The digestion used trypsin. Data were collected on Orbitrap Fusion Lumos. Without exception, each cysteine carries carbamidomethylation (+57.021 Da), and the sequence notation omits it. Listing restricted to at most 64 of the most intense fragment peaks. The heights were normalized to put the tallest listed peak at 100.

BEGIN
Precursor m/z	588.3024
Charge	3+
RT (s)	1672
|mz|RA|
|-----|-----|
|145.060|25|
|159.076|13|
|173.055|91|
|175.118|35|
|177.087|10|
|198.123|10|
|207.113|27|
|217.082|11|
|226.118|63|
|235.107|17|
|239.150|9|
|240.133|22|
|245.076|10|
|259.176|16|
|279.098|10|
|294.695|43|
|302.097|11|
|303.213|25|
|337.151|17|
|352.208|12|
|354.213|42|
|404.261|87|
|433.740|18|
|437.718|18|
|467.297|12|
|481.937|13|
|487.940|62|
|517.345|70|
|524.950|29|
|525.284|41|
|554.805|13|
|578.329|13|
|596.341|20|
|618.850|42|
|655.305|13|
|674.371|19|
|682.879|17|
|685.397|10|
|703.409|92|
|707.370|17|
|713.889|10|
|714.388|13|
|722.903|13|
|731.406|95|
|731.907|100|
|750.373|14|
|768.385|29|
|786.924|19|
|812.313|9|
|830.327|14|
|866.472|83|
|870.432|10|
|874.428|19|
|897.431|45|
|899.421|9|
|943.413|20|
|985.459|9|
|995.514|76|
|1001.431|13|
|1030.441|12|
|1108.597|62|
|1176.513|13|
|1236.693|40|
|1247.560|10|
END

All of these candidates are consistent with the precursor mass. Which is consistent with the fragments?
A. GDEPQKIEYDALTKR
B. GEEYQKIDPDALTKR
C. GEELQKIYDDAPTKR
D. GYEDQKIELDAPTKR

The answer is GDEPQKIEYDALTKR, option A. Matching b and y ions: 22 for A, 8 for B, 3 for C and 3 for D.

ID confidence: 99%
Marked peaks: y12++ isotope (731.907), y12++ (731.406), y6 (703.409), b2 (173.055), y3 (404.261), y7 (866.472), y8 (995.514), y4 (517.345), internal PQ (226.118), y12+++ (487.940), y9 (1108.597), b8 (897.431), y5++ (294.695), internal PQK (354.213), y10++ (618.850), y10 (1236.693), y1 (175.118), b7 (768.385), a2 (145.060), y2 (303.213), internal PQKIE (596.341), y13-H2O++ (786.924), y11-NH3++ (674.371), y7++ (433.740), y11++ (682.879), y4++ (259.176), b7-H2O (750.373), b6 (655.305), y9++ (554.805), y6++ (352.208), internal PQKI (467.297), internal DE-CO (217.082), b3 (302.097), internal PQ-CO (198.123), y6-H2O (685.397), internal DE (245.076), internal YD (279.098)